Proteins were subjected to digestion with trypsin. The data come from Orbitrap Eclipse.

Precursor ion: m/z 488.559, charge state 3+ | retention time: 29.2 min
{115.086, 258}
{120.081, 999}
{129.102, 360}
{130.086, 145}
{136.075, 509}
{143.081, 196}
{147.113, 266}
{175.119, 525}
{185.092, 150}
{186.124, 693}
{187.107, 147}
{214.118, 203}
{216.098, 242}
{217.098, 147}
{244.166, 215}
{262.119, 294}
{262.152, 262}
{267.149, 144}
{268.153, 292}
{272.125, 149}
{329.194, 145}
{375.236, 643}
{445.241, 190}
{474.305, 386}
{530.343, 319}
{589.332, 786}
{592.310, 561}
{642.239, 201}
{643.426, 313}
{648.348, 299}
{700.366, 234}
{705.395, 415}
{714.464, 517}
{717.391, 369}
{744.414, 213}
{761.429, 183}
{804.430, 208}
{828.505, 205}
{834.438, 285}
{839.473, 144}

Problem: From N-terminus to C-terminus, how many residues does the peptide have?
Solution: Its length is 13 residues.

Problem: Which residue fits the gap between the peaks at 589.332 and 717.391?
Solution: With a residue mass of 128.059, glutamine (Q) matches the gap of 128.059.

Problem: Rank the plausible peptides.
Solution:
1. ETDENASQDVLSR, probability 0.99

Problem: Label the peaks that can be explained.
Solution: 175.119 is y1, 262.152 is y2, 375.236 is y3, 474.305 is y4, 589.332 is y5, 717.391 is y6, 804.430 is y7, 700.366 is y6-17, 642.239 is b6-18

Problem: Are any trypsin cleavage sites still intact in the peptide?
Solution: No missed sites.

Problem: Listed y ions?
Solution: y1, y2, y3, y4, y5, y6 and y7.

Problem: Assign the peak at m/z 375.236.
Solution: m/z 375.236 is identified as y3, representing the last 3 residues (LSR), charge 1+.